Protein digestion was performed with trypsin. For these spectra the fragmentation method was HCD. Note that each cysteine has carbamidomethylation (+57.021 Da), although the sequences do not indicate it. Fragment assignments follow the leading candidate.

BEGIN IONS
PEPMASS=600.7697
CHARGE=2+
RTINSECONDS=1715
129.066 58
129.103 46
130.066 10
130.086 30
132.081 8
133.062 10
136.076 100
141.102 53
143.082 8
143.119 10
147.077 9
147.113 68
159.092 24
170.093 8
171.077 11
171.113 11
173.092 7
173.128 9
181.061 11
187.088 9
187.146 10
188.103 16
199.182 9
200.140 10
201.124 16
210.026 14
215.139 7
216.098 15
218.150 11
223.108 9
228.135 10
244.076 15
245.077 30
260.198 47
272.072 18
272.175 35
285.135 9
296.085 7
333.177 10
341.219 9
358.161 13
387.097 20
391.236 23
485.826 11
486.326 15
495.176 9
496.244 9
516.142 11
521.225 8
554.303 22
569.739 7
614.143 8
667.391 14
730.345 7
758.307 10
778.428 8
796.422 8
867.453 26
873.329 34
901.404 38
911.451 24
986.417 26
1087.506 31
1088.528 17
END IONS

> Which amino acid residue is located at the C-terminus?
The residue is lysine (K).

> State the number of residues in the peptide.
Residues: 9.

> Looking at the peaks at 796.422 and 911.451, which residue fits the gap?
The gap comes to 115.029. The residue that fits is aspartate (D), residue mass 115.027.

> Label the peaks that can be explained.
y1 at 147.11, y2 at 260.20, y3 at 391.24, y4 at 554.30, y5 at 667.39, y6 at 796.42, y7 at 911.45, y1-H2O at 129.10, y1-NH3 at 130.09, y6-H2O at 778.43, b2-H2O at 272.07, b3-H2O at 387.10, b4-H2O at 516.14, int DEL at 358.16, int DELY at 521.23, imm(Y) at 136.08

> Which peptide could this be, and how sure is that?
ECDELYMLK
Posterior probability: 99%
Probably mixed in: LWGNSFYDAK, 2+, precursor 600.79. Ions: y2 at 218.15, y3 at 333.18, y4 at 496.24, y6 at 730.35, y8 at 901.40